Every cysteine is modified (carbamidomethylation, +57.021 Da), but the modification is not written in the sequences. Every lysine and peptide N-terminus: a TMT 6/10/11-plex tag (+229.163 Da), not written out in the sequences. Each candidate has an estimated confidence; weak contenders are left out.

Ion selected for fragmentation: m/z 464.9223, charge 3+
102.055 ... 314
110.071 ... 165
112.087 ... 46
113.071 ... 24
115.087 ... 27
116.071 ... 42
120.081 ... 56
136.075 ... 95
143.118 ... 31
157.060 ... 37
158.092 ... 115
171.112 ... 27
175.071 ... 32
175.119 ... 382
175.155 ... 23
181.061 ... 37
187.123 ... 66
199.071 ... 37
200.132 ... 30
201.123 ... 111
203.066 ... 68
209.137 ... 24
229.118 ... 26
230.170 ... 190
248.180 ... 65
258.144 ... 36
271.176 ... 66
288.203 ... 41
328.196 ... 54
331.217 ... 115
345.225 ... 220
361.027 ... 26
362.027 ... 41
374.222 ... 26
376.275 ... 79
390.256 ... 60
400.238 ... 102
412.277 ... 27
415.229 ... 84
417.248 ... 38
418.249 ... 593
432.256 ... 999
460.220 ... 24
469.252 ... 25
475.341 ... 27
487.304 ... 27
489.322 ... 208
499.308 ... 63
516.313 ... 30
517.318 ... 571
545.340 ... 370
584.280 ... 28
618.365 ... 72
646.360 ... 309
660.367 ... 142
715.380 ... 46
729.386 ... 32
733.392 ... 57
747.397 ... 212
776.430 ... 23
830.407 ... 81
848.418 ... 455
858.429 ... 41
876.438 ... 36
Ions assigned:
* 175.119 = y1 +R
* 288.203 = y2 +L
* 345.225 = y3 +G
* 432.256 = y4 +S
* 545.340 = y5 +I
* 660.367 = y6 +D
* 747.397 = y7 +S
* 876.438 = y8 +E
* 331.217 = b1 +T
* 418.249 = b2 +S
* 517.318 = b3 +V
* 646.360 = b4 +E
* 733.392 = b5 +S
* 848.418 = b6 +D
* 158.092 = y1-NH3
* 271.176 = y2-NH3
* 328.196 = y3-NH3
* 415.229 = y4-NH3
* 729.386 = y7-H2O
* 858.429 = y8-H2O
* 400.238 = b2-H2O
* 499.308 = b3-H2O
* 715.380 = b5-H2O
* 830.407 = b6-H2O
* 390.256 = a2
* 489.322 = a3
* 618.365 = a4
* 143.118 = int GL-CO
* 171.112 = int GL
* 175.071 = int SD-CO
* 201.123 = int IS
* 203.066 = int SD
* 229.118 = int VE
* 258.144 = int ISG
* 102.055 = imm E
* 112.087 = imm R-NH3
* 230.170 = cleaved tag
Assignment: TSVESDISGLR (confidence 0.99)
PTMs: only the fixed ones
Calculated monoisotopic mass: 1391.7459 Da
Precursor error: -0.6 ppm
From protein: Keratin 18 (KRT18, A0A8V1A2T7)
Protein positions: 177-187
Stretches of unproven order: none

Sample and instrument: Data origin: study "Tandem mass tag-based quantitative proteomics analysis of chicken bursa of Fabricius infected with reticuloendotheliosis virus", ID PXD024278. Species of origin: Gallus gallus. The sample: strain: specific-pathogen-free chicken; material: bursa of Fabricius; fraction: 5. The proteins were cleaved with trypsin. Instrument used: Q Exactive Plus. Fragmentation used: HCD.